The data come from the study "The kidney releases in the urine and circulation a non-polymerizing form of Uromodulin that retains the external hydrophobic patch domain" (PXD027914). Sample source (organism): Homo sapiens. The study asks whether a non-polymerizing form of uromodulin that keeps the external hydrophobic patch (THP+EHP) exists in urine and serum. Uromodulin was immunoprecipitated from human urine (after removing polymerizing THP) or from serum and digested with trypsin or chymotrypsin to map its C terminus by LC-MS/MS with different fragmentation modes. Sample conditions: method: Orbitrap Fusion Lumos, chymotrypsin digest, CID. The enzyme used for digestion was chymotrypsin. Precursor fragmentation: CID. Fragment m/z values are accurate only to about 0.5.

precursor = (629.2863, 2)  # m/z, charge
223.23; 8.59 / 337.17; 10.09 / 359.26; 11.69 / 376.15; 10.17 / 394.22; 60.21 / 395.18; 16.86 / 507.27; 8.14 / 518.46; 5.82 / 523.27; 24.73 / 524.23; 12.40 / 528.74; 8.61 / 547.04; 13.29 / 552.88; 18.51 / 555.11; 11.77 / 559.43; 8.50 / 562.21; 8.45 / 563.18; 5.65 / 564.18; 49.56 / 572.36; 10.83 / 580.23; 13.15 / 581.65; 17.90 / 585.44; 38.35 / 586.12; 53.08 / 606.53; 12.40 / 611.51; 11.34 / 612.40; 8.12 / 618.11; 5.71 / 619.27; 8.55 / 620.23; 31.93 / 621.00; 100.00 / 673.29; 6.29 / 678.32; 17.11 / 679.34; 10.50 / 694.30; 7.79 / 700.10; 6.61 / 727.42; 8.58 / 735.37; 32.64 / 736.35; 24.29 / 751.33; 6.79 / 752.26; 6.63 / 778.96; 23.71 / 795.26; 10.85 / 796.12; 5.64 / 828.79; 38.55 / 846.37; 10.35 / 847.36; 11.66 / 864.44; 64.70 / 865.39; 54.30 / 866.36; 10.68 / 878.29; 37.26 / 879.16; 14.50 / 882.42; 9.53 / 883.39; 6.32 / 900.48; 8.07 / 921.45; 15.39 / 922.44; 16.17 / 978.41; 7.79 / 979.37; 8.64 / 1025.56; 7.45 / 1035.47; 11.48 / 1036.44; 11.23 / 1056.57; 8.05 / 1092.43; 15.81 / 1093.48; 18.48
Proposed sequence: FGGGGFGGGGIGGGGF (confidence 0.99)
Mods: none
Chemical formula: C57H76N16O17
Theoretical neutral mass: 1256.5574 Da
Mass error: +0.5 ppm
Explained intensity: 39%
Cleavages seen: 10 of 15
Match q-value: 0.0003
Precursor neutral mass: 1256.558 Da
Termini: one end was not made by the enzyme
Ion assignments:
223.23,y2
337.17,y4
376.15,b5
394.22,y5
395.18,y5 13C
507.27,y6
523.27,b6
562.21,b7-18
564.18,y7
580.23,b7
619.27,b8-18
620.23,p-18^2
678.32,y9
694.30,b9
735.37,y10
751.33,b10
846.37,b11-18
864.44,b11
882.42,y11
883.39,y11 13C
921.45,b12
978.41,b13
1035.47,b14
1092.43,b15